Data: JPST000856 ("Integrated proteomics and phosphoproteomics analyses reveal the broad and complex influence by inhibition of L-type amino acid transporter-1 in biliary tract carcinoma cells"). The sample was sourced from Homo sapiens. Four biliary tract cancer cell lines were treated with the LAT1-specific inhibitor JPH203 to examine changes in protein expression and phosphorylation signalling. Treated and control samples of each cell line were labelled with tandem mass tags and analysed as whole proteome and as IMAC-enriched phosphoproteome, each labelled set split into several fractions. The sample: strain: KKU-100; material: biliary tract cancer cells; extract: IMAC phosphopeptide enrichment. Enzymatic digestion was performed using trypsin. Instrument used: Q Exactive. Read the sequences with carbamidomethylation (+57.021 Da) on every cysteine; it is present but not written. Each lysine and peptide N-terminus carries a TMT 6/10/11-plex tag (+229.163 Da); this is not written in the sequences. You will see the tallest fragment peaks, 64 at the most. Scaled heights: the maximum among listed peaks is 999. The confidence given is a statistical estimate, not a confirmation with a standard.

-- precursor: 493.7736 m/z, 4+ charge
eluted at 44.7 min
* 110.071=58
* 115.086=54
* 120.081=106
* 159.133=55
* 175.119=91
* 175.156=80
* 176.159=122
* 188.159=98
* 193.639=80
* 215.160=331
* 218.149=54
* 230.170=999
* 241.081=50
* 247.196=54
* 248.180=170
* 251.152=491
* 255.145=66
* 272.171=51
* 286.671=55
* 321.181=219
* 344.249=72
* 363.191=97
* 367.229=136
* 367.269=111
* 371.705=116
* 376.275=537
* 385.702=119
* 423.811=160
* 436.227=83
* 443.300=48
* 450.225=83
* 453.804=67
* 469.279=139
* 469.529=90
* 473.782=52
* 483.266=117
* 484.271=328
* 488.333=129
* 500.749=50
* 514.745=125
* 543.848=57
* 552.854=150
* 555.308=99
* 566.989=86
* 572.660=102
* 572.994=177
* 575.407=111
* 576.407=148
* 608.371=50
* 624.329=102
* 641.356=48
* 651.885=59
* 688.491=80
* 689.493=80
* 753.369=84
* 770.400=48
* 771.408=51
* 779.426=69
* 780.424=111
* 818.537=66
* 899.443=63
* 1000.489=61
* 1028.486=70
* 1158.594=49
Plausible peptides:
  RDAS(ph)EEELKK 99%
PTMs: phosphorylation on S4
Molecular formula: C73[13C]12H146N18[15N]3O29P
Calculated monoisotopic mass: 1971.0647 Da
Protein: DnaJ homolog subfamily C member 21 (DNAJC21, Q5F1R6)
Position in protein: 12-21
Neutral mass: 1971.065 Da
Order not fixed by the main ion series: S4-E5
Fragment matches: 193.639 (b1++); 230.170 (intact tag); 251.152 (b2++); 286.671 (b3++); 321.181 (b4-H3PO4++); 367.269 (y2++); 376.275 (y1); 385.702 (b5-H3PO4++); 423.811 (y3++); 450.225 (b6-H3PO4++); 469.279 (precursor-H3PO4++++); 469.529 (precursor-H3PO4++++ 13C); 484.271 (b2-NH3); 488.333 (y4++); 514.745 (b7-H3PO4++); 543.848 (y5-H2O++); 552.854 (y5++); 555.308 (b3-NH3); 608.371 (y6-H2O++); 641.356 (b4-H3PO4); 651.885 (y7-H3PO4++); 770.400 (b5-H3PO4); 899.443 (b6-H3PO4); 1028.486 (b7-H3PO4)